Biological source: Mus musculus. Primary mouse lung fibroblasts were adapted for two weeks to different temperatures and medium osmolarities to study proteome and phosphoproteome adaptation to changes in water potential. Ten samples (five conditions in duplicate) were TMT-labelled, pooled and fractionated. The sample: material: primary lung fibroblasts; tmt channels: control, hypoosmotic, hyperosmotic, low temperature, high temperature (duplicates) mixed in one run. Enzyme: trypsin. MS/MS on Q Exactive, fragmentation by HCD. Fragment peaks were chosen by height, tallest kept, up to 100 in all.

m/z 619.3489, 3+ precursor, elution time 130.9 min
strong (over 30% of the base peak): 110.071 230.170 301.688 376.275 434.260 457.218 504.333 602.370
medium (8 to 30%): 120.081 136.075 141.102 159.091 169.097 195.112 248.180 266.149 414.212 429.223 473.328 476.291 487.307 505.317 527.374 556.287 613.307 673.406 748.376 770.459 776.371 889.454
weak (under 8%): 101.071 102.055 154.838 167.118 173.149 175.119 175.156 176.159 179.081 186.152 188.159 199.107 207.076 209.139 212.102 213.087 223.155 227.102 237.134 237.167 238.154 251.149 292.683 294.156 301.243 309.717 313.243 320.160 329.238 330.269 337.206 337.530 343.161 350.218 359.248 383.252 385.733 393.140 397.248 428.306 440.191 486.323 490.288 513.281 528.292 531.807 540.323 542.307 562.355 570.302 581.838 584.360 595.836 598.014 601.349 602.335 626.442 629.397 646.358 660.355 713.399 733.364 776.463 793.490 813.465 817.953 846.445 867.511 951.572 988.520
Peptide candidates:
1. (tmt)-RLFFWM(ox)QEPK(tmt), 0.85
2. none of these, 0.15
Modified residues: a TMT 6/10/11-plex tag on the N-terminus, oxidation on M6 and a TMT 6/10/11-plex tag on K10
Molecular formula: C83[13C]8H136N18[15N]2O19S
Calculated mass: 1855.0220 Da
Mass error: +1.5 ppm
Matched intensity: 33%
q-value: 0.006
Precursor neutral mass: 1855.025 Da
Stretches of unproven order: R1-F4, M6-Q7
Fragment assignments:
101.07 Imm-Q
102.06 Imm-E
120.08 Imm-F
159.09 Imm-W
230.17 cleaved tag
237.17 y2++
292.68 y3-H2O++
301.69 y3++
359.25 y1-NH3
376.28 y1
397.25 b4++
473.33 y2
490.29 b5++
584.36 y3-H2O
598.01 parent-CH4SO+++
602.37 y3
629.40 b3-NH3
713.40 y4-NH3
776.46 b4-NH3
793.49 b4
813.47 y5-CH4SO